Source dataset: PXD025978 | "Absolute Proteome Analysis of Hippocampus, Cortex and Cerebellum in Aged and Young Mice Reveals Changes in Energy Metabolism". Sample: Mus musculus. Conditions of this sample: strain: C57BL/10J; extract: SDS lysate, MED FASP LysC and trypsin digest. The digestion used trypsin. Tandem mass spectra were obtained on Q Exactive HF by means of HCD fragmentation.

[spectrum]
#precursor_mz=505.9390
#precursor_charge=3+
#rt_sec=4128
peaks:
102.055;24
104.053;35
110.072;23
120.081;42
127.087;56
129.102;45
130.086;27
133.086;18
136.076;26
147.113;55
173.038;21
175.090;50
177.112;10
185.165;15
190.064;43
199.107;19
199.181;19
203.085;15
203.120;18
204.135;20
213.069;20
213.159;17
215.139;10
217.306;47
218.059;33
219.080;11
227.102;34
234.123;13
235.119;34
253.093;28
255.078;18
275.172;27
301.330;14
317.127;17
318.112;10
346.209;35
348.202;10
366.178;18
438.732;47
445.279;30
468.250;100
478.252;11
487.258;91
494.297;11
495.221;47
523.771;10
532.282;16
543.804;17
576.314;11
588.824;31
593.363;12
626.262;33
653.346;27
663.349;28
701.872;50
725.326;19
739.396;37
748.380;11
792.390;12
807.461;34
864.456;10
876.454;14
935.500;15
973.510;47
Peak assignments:
147.11 y1
739.40 y7
876.45 y8
438.73 y8²⁺
973.51 y9
487.26 y9²⁺
543.80 y10²⁺
218.06 b2
317.13 b3
129.10 y1-H2O
130.09 y1-NH3
478.25 y9-H2O²⁺
190.06 a2
348.20 internal-LPH
110.07 immonium H
136.08 immonium Y
Interpretation: NCVILPHIGSATYK
How sure: firm, 99%
Also possible: none in contention
Chemical formula: C68H110N18O19S
Mass error: +2.4 ppm
Bond coverage: 7 of 13
Protein match: Glyoxylate reductase/hydroxypyruvate reductase (Grhpr, Q91Z53)
Protein positions: 287-300
Residues the ladder does not order: N1-C2, I8-Y13
Probable co-eluting peptide: DHIEMVESMVAAGK, charge 3, m/z 506.24; its peaks: y2 204.14, b2 253.09, y3 275.17, y4 346.21, b3 366.18, y5 445.28, b4 495.22, y6 576.31, b5 626.26, y7 663.35, b6 725.33, y8 792.39